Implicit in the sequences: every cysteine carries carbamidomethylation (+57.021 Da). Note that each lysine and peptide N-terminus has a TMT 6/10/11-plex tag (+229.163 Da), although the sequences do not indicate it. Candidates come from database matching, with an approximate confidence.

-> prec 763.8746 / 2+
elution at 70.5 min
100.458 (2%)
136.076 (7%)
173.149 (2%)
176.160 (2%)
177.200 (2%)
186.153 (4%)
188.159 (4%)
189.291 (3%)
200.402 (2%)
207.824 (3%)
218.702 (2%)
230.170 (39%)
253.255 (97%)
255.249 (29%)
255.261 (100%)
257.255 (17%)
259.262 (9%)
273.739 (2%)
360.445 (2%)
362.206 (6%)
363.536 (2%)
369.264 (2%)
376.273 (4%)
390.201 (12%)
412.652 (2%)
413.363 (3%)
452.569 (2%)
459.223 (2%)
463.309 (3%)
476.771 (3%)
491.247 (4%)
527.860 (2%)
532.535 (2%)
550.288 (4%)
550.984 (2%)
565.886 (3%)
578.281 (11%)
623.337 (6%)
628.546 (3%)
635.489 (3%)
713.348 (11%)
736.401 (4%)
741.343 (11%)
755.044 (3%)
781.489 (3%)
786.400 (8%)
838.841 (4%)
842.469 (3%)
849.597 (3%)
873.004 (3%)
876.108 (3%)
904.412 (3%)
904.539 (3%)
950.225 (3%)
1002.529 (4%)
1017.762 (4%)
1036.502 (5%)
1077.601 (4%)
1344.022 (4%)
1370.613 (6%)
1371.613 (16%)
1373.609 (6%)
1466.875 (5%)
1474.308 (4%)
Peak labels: y1 376.273, y2 463.309, y3 623.337, y4 786.400, y6 1036.502, b1 390.201, b2 491.247, b3 578.281, b4 741.343, b5 904.412, a1 362.206, a3 550.288, a4 713.348, imm. Y 136.076, intact tag 230.170
Plausible peptides:
1. CTSYYCSK | 99%
Modifications: only the fixed ones
Monoisotopic mass: 1525.7311 Da
Share of listed intensity explained: 25%
Bonds covered: 7 of 7
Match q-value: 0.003
Neutral mass: 1525.735 Da
Termini: one end was not made by the enzyme
Residues the ladder does not order: none

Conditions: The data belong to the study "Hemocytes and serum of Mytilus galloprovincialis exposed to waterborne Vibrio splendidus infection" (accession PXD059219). The specimen is from Mytilus galloprovincialis. Hemolymph pools centrifuged into hemocytes and serum; urea/thiourea/CHAPS lysis, acetone precipitation, TCEP/IAA, trypsin digestion; TMT-10plex labelling (5 control, 5 infected), high-pH reversed-phase fractionation into 8 fractions; nanoLC-MS/MS on LTQ-Orbitrap Elite. Digestion enzyme: trypsin. Measured on LTQ Orbitrap Elite.